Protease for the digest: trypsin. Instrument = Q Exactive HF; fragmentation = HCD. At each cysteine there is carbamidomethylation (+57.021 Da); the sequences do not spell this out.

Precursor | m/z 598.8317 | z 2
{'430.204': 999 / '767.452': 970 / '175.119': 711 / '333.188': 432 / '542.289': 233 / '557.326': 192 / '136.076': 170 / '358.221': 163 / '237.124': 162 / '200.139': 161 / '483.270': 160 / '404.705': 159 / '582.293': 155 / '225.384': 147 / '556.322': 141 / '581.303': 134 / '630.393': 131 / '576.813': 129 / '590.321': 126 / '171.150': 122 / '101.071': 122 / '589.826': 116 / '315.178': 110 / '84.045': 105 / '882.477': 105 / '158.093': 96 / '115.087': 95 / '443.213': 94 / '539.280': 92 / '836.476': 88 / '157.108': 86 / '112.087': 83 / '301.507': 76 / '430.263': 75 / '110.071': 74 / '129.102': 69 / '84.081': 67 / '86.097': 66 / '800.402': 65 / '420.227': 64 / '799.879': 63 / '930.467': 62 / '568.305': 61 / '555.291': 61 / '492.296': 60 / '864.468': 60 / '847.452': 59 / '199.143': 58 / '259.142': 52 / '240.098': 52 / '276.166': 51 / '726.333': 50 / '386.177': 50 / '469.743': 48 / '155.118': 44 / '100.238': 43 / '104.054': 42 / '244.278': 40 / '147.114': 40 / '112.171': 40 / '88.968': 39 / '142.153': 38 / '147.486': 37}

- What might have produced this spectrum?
  TGRN[Deamidated]HGLAITR
Est. probability: 99%
Runners-up: none found

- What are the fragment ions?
  b(4) at 430.204, y(7) at 767.452, y(1) at 175.119, b(8)^2 at 404.705, y(6) at 630.393, precursor-17^2 at 590.321, precursor-18^2 at 589.826, b(3) at 315.178, y(8) at 882.477, y(1)-17 at 158.093, y(1)-18 at 157.108, Imm-R-17 at 112.087, Imm-H at 110.071, Imm-L/I at 86.097, y(8)-18 at 864.468, y(2)-17 at 259.142, y(2) at 276.166

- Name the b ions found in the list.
  b3, b4 and b8.

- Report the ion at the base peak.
  The identity of the m/z 430.204 peak is b(4): the first 4 residues (TGRN), charge 1+.